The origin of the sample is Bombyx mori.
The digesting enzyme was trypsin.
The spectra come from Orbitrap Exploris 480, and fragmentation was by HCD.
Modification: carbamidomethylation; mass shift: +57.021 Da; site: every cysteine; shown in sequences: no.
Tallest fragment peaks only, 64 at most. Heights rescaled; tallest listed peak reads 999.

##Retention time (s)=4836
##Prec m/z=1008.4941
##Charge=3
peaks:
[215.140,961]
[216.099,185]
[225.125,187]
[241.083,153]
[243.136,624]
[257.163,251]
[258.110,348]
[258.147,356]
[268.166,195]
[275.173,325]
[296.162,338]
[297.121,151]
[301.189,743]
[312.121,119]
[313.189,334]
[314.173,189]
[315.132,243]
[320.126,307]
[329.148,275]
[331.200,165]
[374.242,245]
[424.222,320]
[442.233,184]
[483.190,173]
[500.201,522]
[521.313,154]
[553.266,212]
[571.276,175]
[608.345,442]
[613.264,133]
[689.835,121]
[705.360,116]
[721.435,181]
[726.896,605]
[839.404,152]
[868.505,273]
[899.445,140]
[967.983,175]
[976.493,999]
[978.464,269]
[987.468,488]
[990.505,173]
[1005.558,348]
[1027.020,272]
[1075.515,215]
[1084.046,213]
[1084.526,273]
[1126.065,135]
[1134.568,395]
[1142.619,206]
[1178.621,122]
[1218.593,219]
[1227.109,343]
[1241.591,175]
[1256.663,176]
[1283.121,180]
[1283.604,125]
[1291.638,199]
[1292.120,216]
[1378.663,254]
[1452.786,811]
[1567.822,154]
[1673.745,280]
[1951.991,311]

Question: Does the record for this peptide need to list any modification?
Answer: No, none to report.

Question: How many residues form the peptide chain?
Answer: Number of residues: 27.

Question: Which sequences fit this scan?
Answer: ELAQEGQTNTPSAEDPVNHHFISFVQK
P(correct): 0.99

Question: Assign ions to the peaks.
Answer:
- 275.173: y2
- 374.242: y3
- 521.313: y4
- 608.345: y5
- 721.435: y6
- 868.505: y7
- 1005.558: y8
- 1142.619: y9
- 1256.663: y10
- 1452.786: y12
- 726.896: y12++
- 1567.822: y13
- 1951.991: y17
- 976.493: y17++
- 1027.020: y18++
- 1084.046: y19++
- 1134.568: y20++
- 1227.109: y22++
- 1291.638: y23++
- 243.136: b2
- 314.173: b3
- 442.233: b4
- 571.276: b5
- 257.163: y2-H2O
- 258.147: y2-NH3
- 967.983: y17-NH3++
- 1218.593: y22-NH3++
- 1283.121: y23-NH3++
- 225.125: b2-H2O
- 296.162: b3-H2O
- 424.222: b4-H2O
- 553.266: b5-H2O
- 839.404: b8-H2O
- 215.140: a2
- 216.099: int. TN
- 258.110: int. QE
- 297.121: int. QEG-H2O
- 313.189: int. LAQ
- 315.132: int. QEG
- 329.148: int. AQE
- 500.201: int. PSAED